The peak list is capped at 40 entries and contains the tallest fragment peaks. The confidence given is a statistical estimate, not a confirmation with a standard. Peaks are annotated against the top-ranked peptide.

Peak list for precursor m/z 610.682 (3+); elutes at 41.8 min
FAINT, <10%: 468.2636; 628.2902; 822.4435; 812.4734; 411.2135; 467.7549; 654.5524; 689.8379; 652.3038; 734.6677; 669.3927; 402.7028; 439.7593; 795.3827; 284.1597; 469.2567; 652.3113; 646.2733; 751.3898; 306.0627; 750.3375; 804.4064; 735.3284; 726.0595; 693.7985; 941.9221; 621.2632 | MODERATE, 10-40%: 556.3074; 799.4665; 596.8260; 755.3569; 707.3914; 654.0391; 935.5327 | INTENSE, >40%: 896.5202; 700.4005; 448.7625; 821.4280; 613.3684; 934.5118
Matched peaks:
- 284.16: int. PVS
- 402.70: b7-17^2
- 411.21: b7^2
- 439.76: y8-18^2
- 448.76: y8^2
- 467.75: b8^2
- 613.37: y5
- 700.40: y6
- 707.39: b6
- 799.47: y7
- 804.41: b7-17
- 821.43: b7
- 896.52: y8
- 934.51: b8
Putative IDs: {"TQIHNLNLPVSPQQIK": 0.90}
Mods: none
Molecular formula: C81H136N24O24
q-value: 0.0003
Source protein: L(+)-tartrate dehydratase subunit beta (NEF87_001404, A0ABY6HRM3)
Protein positions: 2-17
Taxon: Candidatus Lokiarchaeum
Order not shown by the fragments: T1-L6, P12-K16

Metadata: Sample origin: Candidatus Lokiarchaeum ossiferum. The sample: material: formaldehyde-crosslinked cell lysate; treatment: IgG beads (control); extract: immunoprecipitation, on-bead digest. Digestion: trypsin. Instrument | timsTOF HT.